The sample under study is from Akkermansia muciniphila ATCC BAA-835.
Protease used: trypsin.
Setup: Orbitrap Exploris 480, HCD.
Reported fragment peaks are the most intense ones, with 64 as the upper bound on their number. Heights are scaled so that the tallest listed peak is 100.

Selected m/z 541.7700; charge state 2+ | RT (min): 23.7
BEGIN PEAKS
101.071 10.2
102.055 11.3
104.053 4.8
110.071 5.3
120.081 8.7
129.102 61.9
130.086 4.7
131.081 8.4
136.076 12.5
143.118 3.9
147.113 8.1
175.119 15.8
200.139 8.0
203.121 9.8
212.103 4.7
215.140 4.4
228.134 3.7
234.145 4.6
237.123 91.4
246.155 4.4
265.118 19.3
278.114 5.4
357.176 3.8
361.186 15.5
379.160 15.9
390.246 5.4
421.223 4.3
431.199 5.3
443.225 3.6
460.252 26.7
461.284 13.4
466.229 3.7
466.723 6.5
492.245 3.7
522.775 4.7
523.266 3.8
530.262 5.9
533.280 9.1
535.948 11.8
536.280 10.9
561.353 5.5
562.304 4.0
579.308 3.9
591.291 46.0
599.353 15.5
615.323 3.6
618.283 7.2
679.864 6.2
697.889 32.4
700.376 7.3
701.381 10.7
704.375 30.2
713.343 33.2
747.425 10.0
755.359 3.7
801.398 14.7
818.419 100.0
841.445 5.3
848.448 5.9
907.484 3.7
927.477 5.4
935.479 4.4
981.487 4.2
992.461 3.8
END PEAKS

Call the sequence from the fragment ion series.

With m/z 541.7700 and charge 2+, the precursor has a neutral mass of 1081.525 Da.

The y series goes from the C-terminus, and its starting value is water plus a proton (19.018):
y1 175.119: +156.101 = R
y 361.186: +186.067 = a gap that could be W, or A + D, or E + G
y 460.252: +99.066 = V
y 591.291: +131.039 = M
y 704.375: +113.084 = L/I
y 818.419: +114.044 = N
y 981.487: +163.068 = Y
MH+ exceeds the last y ion by 101.05, corresponding to T

b series from the N-terminal end, starting value H+ (1.007):
b2 265.118: +264.111 = a gap that could be T + Y
b3 379.160: +114.042 = N
b4 492.245: +113.085 = L/I

Combined: TYNLMV(186.067 Da)R. These steps give only the mass of each gap. L stands for leucine or isoleucine, which have the same mass.

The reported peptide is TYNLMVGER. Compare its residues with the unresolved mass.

The gap of 186.067 is GE, calculated 186.064.
Its calculated mass is 1081.523 Da, and the precursor gives 1081.525.

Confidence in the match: 99%
Annotation: 102.06 -> imm E, 104.05 -> imm M, 136.08 -> imm Y, 175.12 -> y1, 200.14 -> int NL-CO, 228.13 -> int NL, 237.12 -> a2, 265.12 -> b2, 278.11 -> int YN, 361.19 -> y3, 379.16 -> b3, 443.23 -> y4-NH3, 460.25 -> y4, 492.25 -> b4, 591.29 -> y5, 704.38 -> y6, 801.40 -> y7-NH3, 818.42 -> y7, 981.49 -> y8